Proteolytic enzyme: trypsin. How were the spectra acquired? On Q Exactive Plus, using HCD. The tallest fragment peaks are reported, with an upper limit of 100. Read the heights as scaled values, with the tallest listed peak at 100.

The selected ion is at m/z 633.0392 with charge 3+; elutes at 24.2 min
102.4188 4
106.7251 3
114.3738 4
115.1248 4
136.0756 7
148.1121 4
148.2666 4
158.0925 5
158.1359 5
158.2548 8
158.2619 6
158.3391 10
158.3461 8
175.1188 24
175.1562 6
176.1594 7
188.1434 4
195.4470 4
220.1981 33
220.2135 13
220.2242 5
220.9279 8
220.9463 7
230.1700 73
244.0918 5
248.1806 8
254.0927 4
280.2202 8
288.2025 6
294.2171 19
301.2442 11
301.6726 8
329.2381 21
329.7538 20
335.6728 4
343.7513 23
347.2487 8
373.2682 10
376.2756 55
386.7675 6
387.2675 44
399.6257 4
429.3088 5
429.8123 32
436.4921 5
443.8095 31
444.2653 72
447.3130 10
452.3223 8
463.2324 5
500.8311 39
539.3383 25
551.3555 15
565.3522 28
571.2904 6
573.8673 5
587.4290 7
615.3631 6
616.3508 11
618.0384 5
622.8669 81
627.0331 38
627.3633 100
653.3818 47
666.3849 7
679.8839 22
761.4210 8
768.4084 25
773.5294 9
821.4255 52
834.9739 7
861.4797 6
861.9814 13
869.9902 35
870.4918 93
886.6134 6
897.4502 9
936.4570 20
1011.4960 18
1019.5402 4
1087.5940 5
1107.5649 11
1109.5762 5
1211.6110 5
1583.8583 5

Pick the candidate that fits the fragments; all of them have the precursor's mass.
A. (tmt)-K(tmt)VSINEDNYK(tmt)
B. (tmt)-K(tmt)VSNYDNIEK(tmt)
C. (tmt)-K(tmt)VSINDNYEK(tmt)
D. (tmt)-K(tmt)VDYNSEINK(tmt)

Option A: (tmt)-K(tmt)VSINEDNYK(tmt). Looking at matched b and y ions, we get 19 for A, 8 for B, 14 for C and 6 for D.

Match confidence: near certain
Labelled peaks:
ion	m/z
parent-NH3^3+	627.36
b7^2+	622.87
intact tag	230.17
y1	376.28
y3	653.38
b3^2+	387.27
b5^2+	500.83
parent-H2O^3+	627.03
b4^2+	443.81
b6^2+	565.35
y4	768.41
y2	539.34
b2^2+	343.75
b8^2+	679.88
b1^2+	294.22
y6	1011.50
y5	897.45
b3	773.53
b9^2+	761.42
b1	587.43
imm Y	136.08
b4	886.61
y8	1211.61
internal NE	244.09